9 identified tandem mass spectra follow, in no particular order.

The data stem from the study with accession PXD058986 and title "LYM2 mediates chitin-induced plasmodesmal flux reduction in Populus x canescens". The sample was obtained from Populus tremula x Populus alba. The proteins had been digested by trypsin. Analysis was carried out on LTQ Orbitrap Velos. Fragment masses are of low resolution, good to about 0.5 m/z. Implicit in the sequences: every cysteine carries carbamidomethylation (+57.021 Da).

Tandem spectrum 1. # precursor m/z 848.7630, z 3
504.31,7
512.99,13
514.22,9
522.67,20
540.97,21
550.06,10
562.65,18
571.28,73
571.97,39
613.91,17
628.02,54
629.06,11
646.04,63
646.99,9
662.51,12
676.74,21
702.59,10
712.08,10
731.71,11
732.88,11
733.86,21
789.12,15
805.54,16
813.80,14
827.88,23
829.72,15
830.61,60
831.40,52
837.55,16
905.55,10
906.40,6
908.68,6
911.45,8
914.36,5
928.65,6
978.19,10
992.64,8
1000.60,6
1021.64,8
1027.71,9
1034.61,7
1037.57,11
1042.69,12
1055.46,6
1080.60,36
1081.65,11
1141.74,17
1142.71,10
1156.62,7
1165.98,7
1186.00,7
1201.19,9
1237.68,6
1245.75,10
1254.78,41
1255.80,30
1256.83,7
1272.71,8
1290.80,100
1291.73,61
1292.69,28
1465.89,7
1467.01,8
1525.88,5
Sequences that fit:
1. SFGLDHSVAQVIPLPFTDSTEQR (90%)
Explained intensity: 52%; Residues the ladder does not order: S1-A9, P15-T17, D18-Q22
Fragment assignments:
504.31,7 "?"
512.99,13 "?"
514.22,9 "?"
522.67,20 "?"
540.97,21 "y9++"
550.06,10 "?"
562.65,18 "b11-H2O++"
571.28,73 "b11++"
571.97,39 "?"
613.91,17 "?"
628.02,54 "b12++"
629.06,11 "?"
646.04,63 "y11++"
646.99,9 "?"
662.51,12 "?"
676.74,21 "b13++"
702.59,10 "y12++"
712.08,10 "?"
731.71,11 "?"
732.88,11 "b14++"
733.86,21 "?"
789.12,15 "?"
805.54,16 "?"
813.80,14 "?"
827.88,23 "?"
829.72,15 "?"
830.61,60 "?"
831.40,52 "?"
837.55,16 "?"
905.55,10 "b17++"
906.40,6 "?"
908.68,6 "?"
911.45,8 "?"
914.36,5 "b9"
928.65,6 "?"
978.19,10 "?"
992.64,8 "?"
1000.60,6 "?"
1021.64,8 "?"
1027.71,9 "?"
1034.61,7 "?"
1037.57,11 "?"
1042.69,12 "b10"
1055.46,6 "?"
1080.60,36 "y9"
1081.65,11 "y9 13C"
1141.74,17 "b11"
1142.71,10 "b11 13C"
1156.62,7 "?"
1165.98,7 "?"
1186.00,7 "b22++"
1201.19,9 "?"
1237.68,6 "b12-NH3"
1245.75,10 "?"
1254.78,41 "b12"
1255.80,30 "b12 13C"
1256.83,7 "?"
1272.71,8 "y11-H2O"
1290.80,100 "y11"
1291.73,61 "y11 13C"
1292.69,28 "?"
1465.89,7 "?"
1467.01,8 "?"
1525.88,5 "?"

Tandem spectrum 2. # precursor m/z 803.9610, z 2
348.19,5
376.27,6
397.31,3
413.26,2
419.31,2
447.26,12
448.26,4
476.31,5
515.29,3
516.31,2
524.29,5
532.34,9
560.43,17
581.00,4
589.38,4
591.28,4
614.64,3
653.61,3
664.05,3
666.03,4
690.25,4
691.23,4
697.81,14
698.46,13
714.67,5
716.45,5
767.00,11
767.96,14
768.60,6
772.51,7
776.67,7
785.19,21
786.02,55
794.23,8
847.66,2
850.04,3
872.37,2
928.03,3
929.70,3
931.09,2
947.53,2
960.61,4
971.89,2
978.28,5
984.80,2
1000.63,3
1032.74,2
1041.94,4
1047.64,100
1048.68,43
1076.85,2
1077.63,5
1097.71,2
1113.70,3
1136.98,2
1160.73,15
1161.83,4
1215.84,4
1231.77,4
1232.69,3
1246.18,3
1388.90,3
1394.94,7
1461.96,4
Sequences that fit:
1. VIYALPM(+15.99)LTILTDK (99%)
Explained intensity: 51%; Residues the ladder does not order: V1-I2, P6-T9, L11-K14
Fragment assignments:
348.19,5 "a3"
376.27,6 "b3"
397.31,3 "?"
413.26,2 "?"
419.31,2 "a4"
447.26,12 "b4"
448.26,4 "b4 13C"
476.31,5 "y4"
515.29,3 "?"
516.31,2 "?"
524.29,5 "?"
532.34,9 "a5"
560.43,17 "b5"
581.00,4 "y10++"
589.38,4 "y5"
591.28,4 "?"
614.64,3 "?"
653.61,3 "?"
664.05,3 "?"
666.03,4 "?"
690.25,4 "?"
691.23,4 "?"
697.81,14 "y12++"
698.46,13 "?"
714.67,5 "?"
716.45,5 "?"
767.00,11 "?"
767.96,14 "?"
768.60,6 "?"
772.51,7 "?"
776.67,7 "?"
785.19,21 "?"
786.02,55 "?"
794.23,8 "?"
847.66,2 "?"
850.04,3 "?"
872.37,2 "?"
928.03,3 "?"
929.70,3 "?"
931.09,2 "?"
947.53,2 "?"
960.61,4 "?"
971.89,2 "?"
978.28,5 "?"
984.80,2 "?"
1000.63,3 "b9-H2O"
1032.74,2 "?"
1041.94,4 "?"
1047.64,100 "y9"
1048.68,43 "y9 13C"
1076.85,2 "?"
1077.63,5 "?"
1097.71,2 "?"
1113.70,3 "b10-H2O"
1136.98,2 "?"
1160.73,15 "y10"
1161.83,4 "y10 13C"
1215.84,4 "?"
1231.77,4 "y11"
1232.69,3 "y11 13C"
1246.18,3 "?"
1388.90,3 "?"
1394.94,7 "y12"
1461.96,4 "?"

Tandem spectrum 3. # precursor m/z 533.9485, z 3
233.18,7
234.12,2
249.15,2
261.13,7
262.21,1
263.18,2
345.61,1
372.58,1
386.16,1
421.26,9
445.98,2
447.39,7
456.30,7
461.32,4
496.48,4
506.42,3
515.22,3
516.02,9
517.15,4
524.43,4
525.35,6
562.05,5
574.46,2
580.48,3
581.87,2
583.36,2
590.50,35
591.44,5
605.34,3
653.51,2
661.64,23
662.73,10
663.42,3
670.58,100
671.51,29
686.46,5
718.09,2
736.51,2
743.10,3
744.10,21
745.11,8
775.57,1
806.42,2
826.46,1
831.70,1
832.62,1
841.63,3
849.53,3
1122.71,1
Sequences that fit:
1. IFCGPGHGISIGSLGK (99%)
Explained intensity: 60%; Residues the ladder does not order: P5-G8, I9-S10, I11-K16
Fragment assignments:
233.18,7 "a2"
234.12,2 "?"
249.15,2 "?"
261.13,7 "b2"
262.21,1 "?"
263.18,2 "?"
345.61,1 "?"
372.58,1 "?"
386.16,1 "?"
421.26,9 "b3"
445.98,2 "?"
447.39,7 "y14+++"
456.30,7 "?"
461.32,4 "?"
496.48,4 "y15+++"
506.42,3 "?"
515.22,3 "?"
516.02,9 "?"
517.15,4 "?"
524.43,4 "?"
525.35,6 "?"
562.05,5 "?"
574.46,2 "y6"
580.48,3 "?"
581.87,2 "?"
583.36,2 "?"
590.50,35 "y13++"
591.44,5 "?"
605.34,3 "?"
653.51,2 "?"
661.64,23 "y7 or y14-H2O++"
662.73,10 "?"
663.42,3 "?"
670.58,100 "y14++"
671.51,29 "?"
686.46,5 "?"
718.09,2 "?"
736.51,2 "?"
743.10,3 "?"
744.10,21 "y15++"
745.11,8 "?"
775.57,1 "?"
806.42,2 "?"
826.46,1 "b8"
831.70,1 "?"
832.62,1 "?"
841.63,3 "?"
849.53,3 "?"
1122.71,1 "y12"

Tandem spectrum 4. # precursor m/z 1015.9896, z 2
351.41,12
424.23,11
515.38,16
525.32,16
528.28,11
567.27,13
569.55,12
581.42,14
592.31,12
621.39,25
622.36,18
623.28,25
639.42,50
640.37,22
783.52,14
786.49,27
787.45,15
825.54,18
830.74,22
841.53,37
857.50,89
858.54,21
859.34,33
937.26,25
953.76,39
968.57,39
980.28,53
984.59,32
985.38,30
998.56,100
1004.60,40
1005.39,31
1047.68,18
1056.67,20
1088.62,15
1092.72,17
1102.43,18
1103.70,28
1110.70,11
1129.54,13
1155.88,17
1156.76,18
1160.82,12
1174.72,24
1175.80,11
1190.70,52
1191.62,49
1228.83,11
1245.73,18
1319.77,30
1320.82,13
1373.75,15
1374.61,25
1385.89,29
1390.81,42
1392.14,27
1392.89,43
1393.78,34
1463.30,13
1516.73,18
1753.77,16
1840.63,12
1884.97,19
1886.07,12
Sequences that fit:
1. VAIDEIAESVM(+15.99)AFNTNYK (99%)
Explained intensity: 48%; Residues the ladder does not order: V1-E5, N16-Y17
Fragment assignments:
351.41,12 "?"
424.23,11 "y3"
515.38,16 "?"
525.32,16 "y4"
528.28,11 "b5"
567.27,13 "?"
569.55,12 "?"
581.42,14 "?"
592.31,12 "?"
621.39,25 "y5-H2O"
622.36,18 "?"
623.28,25 "?"
639.42,50 "y5"
640.37,22 "y5 13C"
783.52,14 "?"
786.49,27 "y6"
787.45,15 "y6 13C"
825.54,18 "?"
830.74,22 "?"
841.53,37 "b8"
857.50,89 "y7"
858.54,21 "y7 13C"
859.34,33 "?"
937.26,25 "?"
953.76,39 "?"
968.57,39 "?"
980.28,53 "?"
984.59,32 "?"
985.38,30 "?"
998.56,100 "?"
1004.60,40 "y8"
1005.39,31 "?"
1047.68,18 "?"
1056.67,20 "?"
1088.62,15 "?"
1092.72,17 "?"
1102.43,18 "?"
1103.70,28 "y9"
1110.70,11 "?"
1129.54,13 "?"
1155.88,17 "?"
1156.76,18 "b11-H2O"
1160.82,12 "?"
1174.72,24 "b11"
1175.80,11 "b11 13C"
1190.70,52 "y10"
1191.62,49 "y10 13C"
1228.83,11 "?"
1245.73,18 "b12"
1319.77,30 "y11"
1320.82,13 "y11 13C"
1373.75,15 "y12-NH3"
1374.61,25 "?"
1385.89,29 "?"
1390.81,42 "y12"
1392.14,27 "?"
1392.89,43 "b13"
1393.78,34 "b13 13C"
1463.30,13 "?"
1516.73,18 "?"
1753.77,16 "?"
1840.63,12 "?"
1884.97,19 "b17"
1886.07,12 "b17 13C"

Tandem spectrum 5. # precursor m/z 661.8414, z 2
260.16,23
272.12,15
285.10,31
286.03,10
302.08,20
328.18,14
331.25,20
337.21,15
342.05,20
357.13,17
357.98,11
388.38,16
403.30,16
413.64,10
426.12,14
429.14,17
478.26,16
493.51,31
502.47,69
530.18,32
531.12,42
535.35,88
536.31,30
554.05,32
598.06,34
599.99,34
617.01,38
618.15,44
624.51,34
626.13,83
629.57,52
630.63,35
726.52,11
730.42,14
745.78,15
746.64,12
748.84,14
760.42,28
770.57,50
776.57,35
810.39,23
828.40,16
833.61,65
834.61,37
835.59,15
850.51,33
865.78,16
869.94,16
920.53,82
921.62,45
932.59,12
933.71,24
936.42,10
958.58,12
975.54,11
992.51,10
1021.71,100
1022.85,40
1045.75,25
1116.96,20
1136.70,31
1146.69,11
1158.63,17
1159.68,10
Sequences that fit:
1. WDTSGLQGFALK (99%)
Explained intensity: 40%; Residues the ladder does not order: L6-Q7, L11-K12
Fragment assignments:
260.16,23 "y2"
272.12,15 "?"
285.10,31 "?"
286.03,10 "?"
302.08,20 "b2"
328.18,14 "?"
331.25,20 "y3"
337.21,15 "?"
342.05,20 "?"
357.13,17 "?"
357.98,11 "?"
388.38,16 "?"
403.30,16 "b3"
413.64,10 "?"
426.12,14 "?"
429.14,17 "?"
478.26,16 "y4"
493.51,31 "?"
502.47,69 "?"
530.18,32 "?"
531.12,42 "?"
535.35,88 "y5"
536.31,30 "y5 13C"
554.05,32 "?"
598.06,34 "?"
599.99,34 "?"
617.01,38 "?"
618.15,44 "?"
624.51,34 "?"
626.13,83 "?"
629.57,52 "?"
630.63,35 "?"
726.52,11 "?"
730.42,14 "?"
745.78,15 "?"
746.64,12 "?"
748.84,14 "?"
760.42,28 "a7"
770.57,50 "?"
776.57,35 "y7"
810.39,23 "?"
828.40,16 "b8-NH3"
833.61,65 "y8"
834.61,37 "y8 13C"
835.59,15 "?"
850.51,33 "?"
865.78,16 "?"
869.94,16 "?"
920.53,82 "y9"
921.62,45 "y9 13C"
932.59,12 "?"
933.71,24 "?"
936.42,10 "?"
958.58,12 "?"
975.54,11 "b9-NH3"
992.51,10 "b9"
1021.71,100 "y10"
1022.85,40 "y10 13C"
1045.75,25 "?"
1116.96,20 "?"
1136.70,31 "y11"
1146.69,11 "?"
1158.63,17 "b11-H2O"
1159.68,10 "?"

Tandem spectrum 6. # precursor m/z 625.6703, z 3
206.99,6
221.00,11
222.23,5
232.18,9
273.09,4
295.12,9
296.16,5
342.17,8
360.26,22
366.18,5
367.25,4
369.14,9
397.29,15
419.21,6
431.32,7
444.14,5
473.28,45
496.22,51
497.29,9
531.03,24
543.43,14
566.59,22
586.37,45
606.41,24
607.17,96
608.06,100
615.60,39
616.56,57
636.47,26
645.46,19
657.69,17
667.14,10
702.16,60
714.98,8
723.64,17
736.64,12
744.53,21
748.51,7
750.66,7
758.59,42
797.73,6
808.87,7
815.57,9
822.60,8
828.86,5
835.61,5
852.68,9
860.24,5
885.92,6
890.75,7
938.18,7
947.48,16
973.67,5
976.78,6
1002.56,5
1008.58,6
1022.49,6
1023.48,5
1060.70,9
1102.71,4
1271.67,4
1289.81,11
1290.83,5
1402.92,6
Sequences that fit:
1. TAEQIAFEGIASAIIQGR (99%)
Explained intensity: 44%; Residues the ladder does not order: T1-Q4, A6-G9, G17-R18
Fragment assignments:
206.99,6 "?"
221.00,11 "?"
222.23,5 "?"
232.18,9 "y2"
273.09,4 "?"
295.12,9 "?"
296.16,5 "?"
342.17,8 "y3-H2O"
360.26,22 "y3"
366.18,5 "?"
367.25,4 "?"
369.14,9 "?"
397.29,15 "?"
419.21,6 "?"
431.32,7 "?"
444.14,5 "?"
473.28,45 "y4"
496.22,51 "?"
497.29,9 "?"
531.03,24 "b10++"
543.43,14 "b5"
566.59,22 "b11++"
586.37,45 "y5"
606.41,24 "?"
607.17,96 "?"
608.06,100 "?"
615.60,39 "?"
616.56,57 "?"
636.47,26 "b13-H2O++"
645.46,19 "b13++"
657.69,17 "y6"
667.14,10 "y13++"
702.16,60 "b14++"
714.98,8 "?"
723.64,17 "y14++"
736.64,12 "?"
744.53,21 "y7"
748.51,7 "?"
750.66,7 "?"
758.59,42 "b15++"
797.73,6 "?"
808.87,7 "?"
815.57,9 "y8"
822.60,8 "b16++"
828.86,5 "?"
835.61,5 "?"
852.68,9 "?"
860.24,5 "?"
885.92,6 "?"
890.75,7 "?"
938.18,7 "?"
947.48,16 "b9"
973.67,5 "?"
976.78,6 "?"
1002.56,5 "?"
1008.58,6 "?"
1022.49,6 "?"
1023.48,5 "?"
1060.70,9 "b10"
1102.71,4 "?"
1271.67,4 "b13-H2O"
1289.81,11 "b13"
1290.83,5 "b13 13C"
1402.92,6 "b14"

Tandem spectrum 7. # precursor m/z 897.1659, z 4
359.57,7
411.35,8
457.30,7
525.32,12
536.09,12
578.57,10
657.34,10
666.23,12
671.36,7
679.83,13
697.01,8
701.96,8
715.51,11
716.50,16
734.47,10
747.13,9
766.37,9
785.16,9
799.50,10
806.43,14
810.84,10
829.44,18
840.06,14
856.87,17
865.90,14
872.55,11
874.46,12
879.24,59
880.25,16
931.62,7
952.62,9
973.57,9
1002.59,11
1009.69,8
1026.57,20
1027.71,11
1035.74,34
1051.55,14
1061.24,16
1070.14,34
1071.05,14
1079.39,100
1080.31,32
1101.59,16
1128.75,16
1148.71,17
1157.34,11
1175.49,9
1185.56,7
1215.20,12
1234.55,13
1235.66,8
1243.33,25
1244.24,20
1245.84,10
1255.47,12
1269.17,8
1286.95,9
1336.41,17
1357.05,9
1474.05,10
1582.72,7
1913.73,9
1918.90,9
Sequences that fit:
1. VLVNVDSFGAVGDGVSDDTQAFENAWNTACTTPK (90%)
Explained intensity: 36%; Residues the ladder does not order: V1-V5, S7-F8, G12-D13, D17-F22, E23-K34
Fragment assignments:
359.57,7 "?"
411.35,8 "?"
457.30,7 "?"
525.32,12 "b5"
536.09,12 "?"
578.57,10 "?"
657.34,10 "?"
666.23,12 "?"
671.36,7 "?"
679.83,13 "?"
697.01,8 "y12++"
701.96,8 "?"
715.51,11 "b15++"
716.50,16 "?"
734.47,10 "?"
747.13,9 "?"
766.37,9 "?"
785.16,9 "?"
799.50,10 "?"
806.43,14 "?"
810.84,10 "?"
829.44,18 "?"
840.06,14 "?"
856.87,17 "?"
865.90,14 "?"
872.55,11 "?"
874.46,12 "b8 or y8-H2O"
879.24,59 "?"
880.25,16 "?"
931.62,7 "b9"
952.62,9 "?"
973.57,9 "?"
1002.59,11 "b10"
1009.69,8 "?"
1026.57,20 "y18-H2O++"
1027.71,11 "?"
1035.74,34 "y18++"
1051.55,14 "?"
1061.24,16 "?"
1070.14,34 "y19-H2O++"
1071.05,14 "?"
1079.39,100 "y19++"
1080.31,32 "?"
1101.59,16 "b11"
1128.75,16 "y20++"
1148.71,17 "?"
1157.34,11 "y21++"
1175.49,9 "?"
1185.56,7 "?"
1215.20,12 "?"
1234.55,13 "?"
1235.66,8 "?"
1243.33,25 "y23++"
1244.24,20 "?"
1245.84,10 "?"
1255.47,12 "?"
1269.17,8 "?"
1286.95,9 "?"
1336.41,17 "?"
1357.05,9 "y26++"
1474.05,10 "y28++"
1582.72,7 "?"
1913.73,9 "?"
1918.90,9 "?"

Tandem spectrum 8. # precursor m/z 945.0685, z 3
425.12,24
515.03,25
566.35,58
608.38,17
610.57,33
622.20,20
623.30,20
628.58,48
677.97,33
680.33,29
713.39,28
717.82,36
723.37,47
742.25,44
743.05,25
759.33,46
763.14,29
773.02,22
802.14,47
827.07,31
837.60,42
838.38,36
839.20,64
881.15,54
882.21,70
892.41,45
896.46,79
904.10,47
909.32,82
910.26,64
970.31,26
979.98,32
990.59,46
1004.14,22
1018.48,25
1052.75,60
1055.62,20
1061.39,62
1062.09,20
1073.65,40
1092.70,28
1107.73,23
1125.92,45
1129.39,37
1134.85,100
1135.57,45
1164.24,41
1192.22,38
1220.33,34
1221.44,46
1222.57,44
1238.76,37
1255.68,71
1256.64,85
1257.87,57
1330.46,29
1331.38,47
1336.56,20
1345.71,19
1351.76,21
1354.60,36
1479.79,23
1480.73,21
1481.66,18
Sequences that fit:
1. SSDYIFNVM(+15.99)DYGAVGDGSTDDTNAFR (90%)
Explained intensity: 37%; Residues the ladder does not order: S1-I5, V8-M9, D10-Y11, G12-A13, G15-D20, F25-R26
Fragment assignments:
425.12,24 "?"
515.03,25 "?"
566.35,58 "b5"
608.38,17 "y5"
610.57,33 "?"
622.20,20 "?"
623.30,20 "?"
628.58,48 "y12++"
677.97,33 "y13++"
680.33,29 "?"
713.39,28 "b6 or y14++"
717.82,36 "?"
723.37,47 "y6"
742.25,44 "y15++"
743.05,25 "?"
759.33,46 "?"
763.14,29 "?"
773.02,22 "?"
802.14,47 "?"
827.07,31 "?"
837.60,42 "?"
838.38,36 "?"
839.20,64 "?"
881.15,54 "y17++"
882.21,70 "?"
892.41,45 "?"
896.46,79 "?"
904.10,47 "?"
909.32,82 "?"
910.26,64 "?"
970.31,26 "?"
979.98,32 "?"
990.59,46 "?"
1004.14,22 "y19++"
1018.48,25 "?"
1052.75,60 "?"
1055.62,20 "b9-H2O"
1061.39,62 "y20++"
1062.09,20 "?"
1073.65,40 "b9"
1092.70,28 "?"
1107.73,23 "?"
1125.92,45 "?"
1129.39,37 "?"
1134.85,100 "y21++"
1135.57,45 "?"
1164.24,41 "b22++"
1192.22,38 "?"
1220.33,34 "?"
1221.44,46 "b23++"
1222.57,44 "?"
1238.76,37 "?"
1255.68,71 "y12"
1256.64,85 "b24++"
1257.87,57 "?"
1330.46,29 "y24++ or b25++"
1331.38,47 "?"
1336.56,20 "?"
1345.71,19 "?"
1351.76,21 "b11"
1354.60,36 "y13"
1479.79,23 "b13"
1480.73,21 "b13 13C"
1481.66,18 "?"

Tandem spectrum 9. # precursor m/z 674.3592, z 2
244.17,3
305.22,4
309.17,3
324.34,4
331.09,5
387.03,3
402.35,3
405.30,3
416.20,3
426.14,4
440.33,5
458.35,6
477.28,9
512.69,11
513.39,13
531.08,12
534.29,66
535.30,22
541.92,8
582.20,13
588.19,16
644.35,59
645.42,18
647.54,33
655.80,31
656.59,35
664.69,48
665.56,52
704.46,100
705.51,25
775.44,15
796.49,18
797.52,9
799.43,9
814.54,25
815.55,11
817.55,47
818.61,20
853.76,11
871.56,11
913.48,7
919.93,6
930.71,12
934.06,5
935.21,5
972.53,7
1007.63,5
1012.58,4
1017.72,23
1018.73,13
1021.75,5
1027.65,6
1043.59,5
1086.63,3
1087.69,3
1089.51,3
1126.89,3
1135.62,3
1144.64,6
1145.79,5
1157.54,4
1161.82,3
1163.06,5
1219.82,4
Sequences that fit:
1. DAGSSLLGIGTATGK (99%)
Explained intensity: 67%; Residues the ladder does not order: D1-A2, G14-K15
Fragment assignments:
244.17,3 "b3"
305.22,4 "y3"
309.17,3 "?"
324.34,4 "y7++"
331.09,5 "b4"
387.03,3 "?"
402.35,3 "?"
405.30,3 "?"
416.20,3 "?"
426.14,4 "?"
440.33,5 "?"
458.35,6 "?"
477.28,9 "y5"
512.69,11 "?"
513.39,13 "b6-H2O"
531.08,12 "?"
534.29,66 "y6"
535.30,22 "y6 13C"
541.92,8 "?"
582.20,13 "?"
588.19,16 "?"
644.35,59 "b7"
645.42,18 "b7 13C"
647.54,33 "y7"
655.80,31 "?"
656.59,35 "?"
664.69,48 "?"
665.56,52 "parent-H2O++"
704.46,100 "y8"
705.51,25 "y8 13C"
775.44,15 "?"
796.49,18 "b9-H2O"
797.52,9 "b9-H2O 13C"
799.43,9 "?"
814.54,25 "b9"
815.55,11 "b9 13C"
817.55,47 "y9"
818.61,20 "y9 13C"
853.76,11 "?"
871.56,11 "b10"
913.48,7 "?"
919.93,6 "?"
930.71,12 "y10"
934.06,5 "?"
935.21,5 "?"
972.53,7 "b11"
1007.63,5 "?"
1012.58,4 "?"
1017.72,23 "y11"
1018.73,13 "y11 13C"
1021.75,5 "?"
1027.65,6 "?"
1043.59,5 "b12"
1086.63,3 "y12-H2O"
1087.69,3 "?"
1089.51,3 "?"
1126.89,3 "?"
1135.62,3 "?"
1144.64,6 "b13"
1145.79,5 "b13 13C"
1157.54,4 "?"
1161.82,3 "y13"
1163.06,5 "?"
1219.82,4 "?"